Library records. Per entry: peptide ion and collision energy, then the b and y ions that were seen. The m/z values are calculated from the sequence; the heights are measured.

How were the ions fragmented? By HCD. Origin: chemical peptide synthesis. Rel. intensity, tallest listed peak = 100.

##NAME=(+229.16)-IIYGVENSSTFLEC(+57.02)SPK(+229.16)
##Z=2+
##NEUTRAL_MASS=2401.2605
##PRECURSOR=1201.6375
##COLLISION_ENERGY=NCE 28
> m/z 473.328 (100.0) = y2
> m/z 456.338 (73.0) = b2
> m/z 849.434 (61.0) = y5
> m/z 343.254 (59.0) = b1
> m/z 775.492 (50.0) = b5
> m/z 619.402 (49.0) = b3
> m/z 720.391 (37.0) = y4
> m/z 904.534 (33.0) = b6
> m/z 1498.741 (31.0) = y11
> m/z 560.361 (27.0) = y3
> m/z 376.276 (26.0) = y1
> m/z 962.518 (25.0) = y6
> m/z 1018.577 (25.0) = b7
> m/z 676.423 (24.0) = b4
> m/z 1297.666 (18.0) = y9
> m/z 1627.783 (18.0) = y12
> m/z 1384.698 (17.0) = y10

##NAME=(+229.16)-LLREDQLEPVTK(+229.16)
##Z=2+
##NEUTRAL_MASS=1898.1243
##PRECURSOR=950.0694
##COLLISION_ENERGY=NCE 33
> m/z 673.445 (100.0) = y4
> m/z 856.509 (99.0) = b5
> m/z 1226.694 (63.0) = b8
> m/z 477.323 (46.0) = y2
> m/z 376.276 (43.0) = y1
> m/z 1043.630 (31.0) = y7
> m/z 1097.652 (13.0) = b7
> m/z 915.571 (12.0) = y6
> m/z 802.487 (11.0) = y5
> m/z 778.946 (7.0) = y11++
> m/z 984.568 (7.0) = b6
> m/z 613.851 (6.0) = b8++
> m/z 662.377 (6.0) = b9++
> m/z 343.254 (5.0) = b1
> m/z 612.439 (5.0) = b3
> m/z 711.911 (5.0) = b10++
> m/z 1287.699 (5.0) = y9
> m/z 456.338 (4.0) = b2
> m/z 741.482 (4.0) = b4

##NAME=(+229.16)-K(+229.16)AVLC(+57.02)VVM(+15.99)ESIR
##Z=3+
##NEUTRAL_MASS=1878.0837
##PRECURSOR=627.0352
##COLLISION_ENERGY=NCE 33
> m/z 379.270 (100.0) = b3++
> m/z 614.896 (80.0) = b7++
> m/z 565.362 (73.0) = b6++
> m/z 515.828 (64.0) = b5++
> m/z 435.812 (59.0) = b4++
> m/z 175.119 (36.0) = y1
> m/z 329.736 (28.0) = b2++
> m/z 375.235 (28.0) = y3
> m/z 752.935 (18.0) = b9++
> m/z 294.218 (14.0) = b1++
> m/z 688.414 (12.0) = b8++
> m/z 750.381 (12.0) = y6
> m/z 651.313 (11.0) = y5
> m/z 796.451 (10.0) = b10++
> m/z 1009.481 (10.0) = y8
> m/z 504.278 (9.0) = y4
> m/z 1122.565 (7.0) = y9
> m/z 849.450 (6.0) = y7
> m/z 757.534 (5.0) = b3
> m/z 288.203 (4.0) = y2
> m/z 852.993 (3.0) = b11++
> m/z 870.618 (3.0) = b4
> m/z 375.694 (2.0) = y6++
> m/z 587.428 (2.0) = b1
> m/z 658.465 (2.0) = b2
> m/z 1221.633 (2.0) = y10

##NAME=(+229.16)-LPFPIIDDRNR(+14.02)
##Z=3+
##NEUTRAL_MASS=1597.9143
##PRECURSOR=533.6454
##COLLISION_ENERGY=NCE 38
> m/z 287.656 (100.0) = y4++
> m/z 343.254 (47.0) = b1
> m/z 587.375 (44.0) = b3
> m/z 230.143 (43.0) = y3++
> m/z 628.841 (36.0) = y10++
> m/z 506.780 (24.0) = y8++
> m/z 189.135 (7.0) = y1
> m/z 459.279 (6.0) = y3
> m/z 580.315 (5.0) = y9++
> m/z 303.178 (4.0) = y2
> m/z 401.712 (4.0) = y6++
> m/z 440.307 (4.0) = b2
> m/z 797.512 (4.0) = b5
> m/z 1025.623 (4.0) = b7
> m/z 345.170 (3.0) = y5++
> m/z 574.306 (3.0) = y4
> m/z 689.333 (2.0) = y5
> m/z 705.901 (2.0) = b10++
> m/z 1140.650 (2.0) = b8
> m/z 648.879 (1.0) = b9++
> m/z 802.417 (1.0) = y6
> m/z 1012.553 (1.0) = y8

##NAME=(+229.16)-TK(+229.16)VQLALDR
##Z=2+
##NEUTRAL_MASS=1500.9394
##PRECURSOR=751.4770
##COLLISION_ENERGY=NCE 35
> m/z 175.119 (100.0) = y1
> m/z 1327.835 (74.0) = b8
> m/z 664.421 (50.0) = b8++
> m/z 550.366 (38.0) = b6++
> m/z 458.305 (20.0) = b4++
> m/z 514.847 (19.0) = b5++
> m/z 915.603 (15.0) = b4
> m/z 1099.724 (15.0) = b6
> m/z 1171.736 (15.0) = y8
> m/z 1028.687 (14.0) = b5
> m/z 606.908 (13.0) = b7++
> m/z 688.476 (10.0) = b2
> m/z 715.410 (10.0) = y6
> m/z 787.544 (10.0) = b3
> m/z 814.478 (9.0) = y7
> m/z 1212.808 (9.0) = b7
> m/z 474.267 (7.0) = y4
> m/z 587.351 (7.0) = y5
> m/z 290.146 (6.0) = y2
> m/z 331.218 (6.0) = b1
> m/z 586.372 (6.0) = y8++
> m/z 403.230 (5.0) = y3

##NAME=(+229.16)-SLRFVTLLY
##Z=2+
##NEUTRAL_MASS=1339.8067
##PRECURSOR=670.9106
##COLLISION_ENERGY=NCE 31
> m/z 580.374 (100.0) = b8++
> m/z 523.832 (52.0) = b7++
> m/z 1046.656 (24.0) = b7
> m/z 467.290 (14.0) = b6++
> m/z 295.165 (13.0) = y2
> m/z 1159.740 (9.0) = b8
> m/z 182.081 (8.0) = y1
> m/z 933.572 (8.0) = b6
> m/z 416.766 (4.0) = b5++
> m/z 832.524 (3.0) = b5
> m/z 1024.619 (3.0) = y8
> m/z 317.202 (2.0) = b1
> m/z 367.232 (2.0) = b4++
> m/z 408.249 (2.0) = y3
> m/z 586.387 (2.0) = b3
> m/z 430.286 (1.0) = b2
> m/z 733.456 (1.0) = b4
> m/z 911.535 (1.0) = y7

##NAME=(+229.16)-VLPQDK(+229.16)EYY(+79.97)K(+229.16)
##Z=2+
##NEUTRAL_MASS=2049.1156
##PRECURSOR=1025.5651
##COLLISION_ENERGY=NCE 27
> m/z 442.323 (100.0) = b2
> m/z 804.907 (52.0) = y8++
> m/z 782.461 (50.0) = b5
> m/z 329.239 (48.0) = b1
> m/z 861.449 (38.0) = y9++
> m/z 1268.669 (20.0) = y5
> m/z 634.838 (15.0) = y5++
> m/z 376.276 (11.0) = y1
> m/z 1608.807 (8.0) = y8
> m/z 667.434 (7.0) = b4
> m/z 619.305 (6.0) = y2
> m/z 837.931 (5.0) = b9++
> m/z 1139.719 (3.0) = b6
> m/z 1383.696 (2.0) = y6
> m/z 539.375 (1.0) = b3
> m/z 692.352 (1.0) = y6++
> m/z 716.416 (1.0) = b8++
> m/z 1721.892 (1.0) = y9

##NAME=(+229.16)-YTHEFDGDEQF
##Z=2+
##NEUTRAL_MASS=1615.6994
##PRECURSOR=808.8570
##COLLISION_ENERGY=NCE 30
> m/z 597.767 (100.0) = b8++
> m/z 662.288 (53.0) = b9++
> m/z 511.743 (37.0) = b6++
> m/z 760.383 (24.0) = b4
> m/z 726.317 (21.0) = b10++
> m/z 631.340 (19.0) = b3
> m/z 540.253 (15.0) = b7++
> m/z 454.229 (14.0) = b5++
> m/z 1194.526 (12.0) = b8
> m/z 494.281 (11.0) = b2
> m/z 1022.478 (10.0) = b6
> m/z 294.145 (8.0) = y2
> m/z 907.451 (8.0) = b5
> m/z 1323.569 (8.0) = b9
> m/z 166.086 (6.0) = y1
> m/z 393.234 (6.0) = b1
> m/z 1079.500 (3.0) = b7

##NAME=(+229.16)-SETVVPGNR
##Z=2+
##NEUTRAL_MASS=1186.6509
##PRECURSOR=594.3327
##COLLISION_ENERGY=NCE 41
> m/z 175.119 (100.0) = y1
> m/z 646.361 (90.0) = b4
> m/z 547.292 (64.0) = b3
> m/z 443.236 (52.0) = y4
> m/z 745.429 (49.0) = b5
> m/z 446.245 (25.0) = b2
> m/z 742.421 (23.0) = y7
> m/z 317.202 (17.0) = b1
> m/z 542.305 (12.0) = y5
> m/z 871.463 (12.0) = y8
> m/z 641.373 (10.0) = y6
> m/z 289.162 (5.0) = y2

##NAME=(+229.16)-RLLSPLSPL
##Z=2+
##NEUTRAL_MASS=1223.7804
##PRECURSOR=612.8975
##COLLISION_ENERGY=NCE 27
> m/z 229.155 (100.0) = y2
> m/z 498.824 (45.0) = b7++
> m/z 316.187 (21.0) = y3
> m/z 996.640 (21.0) = b7
> m/z 455.308 (9.0) = b6++
> m/z 909.608 (7.0) = b6
> m/z 547.350 (6.0) = b8++
> m/z 526.324 (4.0) = y5
> m/z 699.471 (3.0) = b4
> m/z 350.239 (2.0) = b4++
> m/z 386.271 (2.0) = b1
> m/z 398.766 (1.0) = b5++

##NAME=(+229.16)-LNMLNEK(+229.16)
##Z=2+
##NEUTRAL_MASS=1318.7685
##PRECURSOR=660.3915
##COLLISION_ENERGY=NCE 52
> m/z 457.297 (100.0) = b2
> m/z 343.254 (66.0) = b1
> m/z 376.276 (24.0) = y1
> m/z 588.338 (19.0) = b3
> m/z 505.318 (6.0) = y2
> m/z 619.361 (5.0) = y3
> m/z 701.422 (4.0) = b4
> m/z 815.465 (2.0) = b5
> m/z 732.445 (1.0) = y4

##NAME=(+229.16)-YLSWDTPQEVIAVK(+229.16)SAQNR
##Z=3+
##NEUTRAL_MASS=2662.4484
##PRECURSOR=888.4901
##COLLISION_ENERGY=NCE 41
> m/z 894.456 (100.0) = b5
> m/z 393.234 (76.0) = b1
> m/z 593.350 (58.0) = b3
> m/z 506.318 (48.0) = b2
> m/z 995.504 (48.0) = b6
> m/z 1102.653 (34.0) = y8
> m/z 175.119 (22.0) = y1
> m/z 1215.737 (21.0) = y9
> m/z 834.983 (19.0) = y13++
> m/z 932.547 (17.0) = y6
> m/z 575.290 (15.0) = y5
> m/z 779.429 (13.0) = b4
> m/z 551.830 (12.0) = y8++
> m/z 1031.616 (10.0) = y7
> m/z 608.372 (9.0) = y9++
> m/z 488.258 (8.0) = y4
> m/z 1314.806 (8.0) = y10
> m/z 516.312 (6.0) = y7++
> m/z 1349.657 (6.0) = b9
> m/z 417.220 (5.0) = y3
> m/z 657.906 (5.0) = y10++
> m/z 885.507 (5.0) = y14++
> m/z 1443.848 (5.0) = y11
> m/z 289.162 (4.0) = y2

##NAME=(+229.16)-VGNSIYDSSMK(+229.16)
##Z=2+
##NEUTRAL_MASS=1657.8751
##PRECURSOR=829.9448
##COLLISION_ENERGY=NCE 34
> m/z 681.380 (100.0) = y4
> m/z 978.509 (62.0) = b7
> m/z 376.276 (53.0) = y1
> m/z 329.239 (52.0) = b1
> m/z 959.471 (34.0) = y6
> m/z 587.335 (33.0) = b4
> m/z 700.419 (30.0) = b5
> m/z 500.303 (26.0) = b3
> m/z 796.407 (24.0) = y5
> m/z 1330.651 (23.0) = y10
> m/z 594.348 (19.0) = y3
> m/z 507.316 (18.0) = y2
> m/z 386.260 (17.0) = b2
> m/z 863.482 (16.0) = b6
> m/z 1152.573 (11.0) = b9
> m/z 1065.541 (9.0) = b8
> m/z 1072.555 (9.0) = y7
> m/z 1159.587 (7.0) = y8
> m/z 1283.614 (7.0) = b10
> m/z 1273.630 (3.0) = y9